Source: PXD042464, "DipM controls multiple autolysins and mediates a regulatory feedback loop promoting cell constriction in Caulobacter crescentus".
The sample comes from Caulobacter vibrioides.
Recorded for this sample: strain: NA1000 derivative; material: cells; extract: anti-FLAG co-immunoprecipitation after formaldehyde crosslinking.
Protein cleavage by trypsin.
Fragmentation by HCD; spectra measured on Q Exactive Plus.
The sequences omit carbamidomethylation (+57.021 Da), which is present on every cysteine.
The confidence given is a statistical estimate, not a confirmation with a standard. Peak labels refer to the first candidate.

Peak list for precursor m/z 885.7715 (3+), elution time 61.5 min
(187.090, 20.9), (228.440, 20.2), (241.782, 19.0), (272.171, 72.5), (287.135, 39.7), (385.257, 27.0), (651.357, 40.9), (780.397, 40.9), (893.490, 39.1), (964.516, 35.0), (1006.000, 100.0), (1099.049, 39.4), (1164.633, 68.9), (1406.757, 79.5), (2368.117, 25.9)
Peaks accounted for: 272.171 y(2), 385.257 y(3), 651.357 y(5), 780.397 y(6), 893.490 y(7), 964.516 y(8), 1164.633 y(10), 1406.757 y(12), 1006.000 y(18)^2, 1099.049 y(19)^2, 287.135 int TGQ
Leading candidate: TATGQWSTDSDVLESLALEHELPR
P(correct): 0.90
Mods: none; Elemental formula: C114H179N31O42; Calculated mass: 2654.2824 Da; Intensity explained: 87%; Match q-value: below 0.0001; Protein: DNA polymerase I (polA, A0A0H3CCK5); Location: 633-656; Species: Caulobacter vibrioides; Measured neutral mass: 2654.293 Da